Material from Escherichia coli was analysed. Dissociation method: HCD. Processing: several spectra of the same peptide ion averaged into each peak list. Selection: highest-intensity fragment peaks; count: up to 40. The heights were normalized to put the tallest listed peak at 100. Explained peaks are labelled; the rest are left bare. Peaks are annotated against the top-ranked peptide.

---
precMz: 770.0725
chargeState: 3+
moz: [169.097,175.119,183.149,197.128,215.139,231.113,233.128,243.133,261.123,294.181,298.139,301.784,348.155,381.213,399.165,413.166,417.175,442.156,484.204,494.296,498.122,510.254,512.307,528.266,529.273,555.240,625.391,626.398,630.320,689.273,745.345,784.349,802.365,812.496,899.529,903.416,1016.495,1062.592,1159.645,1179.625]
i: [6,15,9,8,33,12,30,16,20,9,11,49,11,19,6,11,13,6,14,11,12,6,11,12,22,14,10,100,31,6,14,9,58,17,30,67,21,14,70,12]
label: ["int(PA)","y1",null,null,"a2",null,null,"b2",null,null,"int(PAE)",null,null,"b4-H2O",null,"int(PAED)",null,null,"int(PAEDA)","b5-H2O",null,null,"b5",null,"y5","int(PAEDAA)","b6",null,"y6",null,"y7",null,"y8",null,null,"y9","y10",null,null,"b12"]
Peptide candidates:
* EIVGLLPAEDAALITGDTPGAER, 0.99
PTMs: none | Chemical formula: C100H166N26O36 | Calculated mass: 2307.1958 Da | Cleavages seen: 11 of 22 | Protein: Putative DNA repair helicase RadD (radD, P33919) | Protein positions: 267-289 | Taxon: Escherichia coli | Order not shown by the fragments: E1-I2, V3-L5, P7-A12, P19-E22